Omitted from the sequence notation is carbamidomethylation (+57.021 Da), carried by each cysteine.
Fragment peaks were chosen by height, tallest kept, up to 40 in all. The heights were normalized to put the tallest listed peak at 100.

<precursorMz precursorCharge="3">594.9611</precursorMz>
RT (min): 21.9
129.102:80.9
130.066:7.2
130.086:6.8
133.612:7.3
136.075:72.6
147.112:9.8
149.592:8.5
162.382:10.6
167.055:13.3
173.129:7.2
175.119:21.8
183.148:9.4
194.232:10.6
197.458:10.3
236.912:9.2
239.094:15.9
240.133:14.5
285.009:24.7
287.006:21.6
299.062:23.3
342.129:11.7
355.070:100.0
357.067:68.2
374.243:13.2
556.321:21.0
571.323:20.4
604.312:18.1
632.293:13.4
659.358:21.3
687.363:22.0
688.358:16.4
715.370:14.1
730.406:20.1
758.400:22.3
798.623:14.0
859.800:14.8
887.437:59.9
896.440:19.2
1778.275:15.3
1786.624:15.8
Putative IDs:
- VRQATMAEYEETVQK, high, 90%
Modified residues: none; Molecular formula: C75H123N21O27S; Intensity explained: 40%; Backbone bonds with an ion: 6 of 14; Protein match: Alpha-aminoadipic semialdehyde dehydrogenase (AL7A1, B5X0S9); Taxon: Salmo salar; Observed mass: 1781.861 Da; Stretches of unproven order: V1-T5, Y9-T12, V13-Q14
Identified fragments: 147.11 (y1 +K), 374.24 (y3 +VQ), 896.44 (y7), 556.32 (b5), 687.36 (b6 +M), 758.40 (b7 +A), 887.44 (b8 +E), 129.10 (y1-H2O), 130.09 (y1-NH3), 715.37 (y6-H2O), 730.41 (a7), 136.08 (imm. Y)

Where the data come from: The specimen is from Salmo salar. Skin mucus soluble protein (20 µg in PBS, pH 8 with ammonium bicarbonate) digested with trypsin overnight; nanoLC (Ultimate 3000) coupled to Q Exactive LC-MS/MS; MaxQuant label-free (MaxLFQ) quantification against salmon proteome. The sample: material: skin mucus; time: 7 weeks of feeding. Peptides were produced with trypsin as the protease. Spectra were acquired by HCD fragmentation; the instrument was Q Exactive.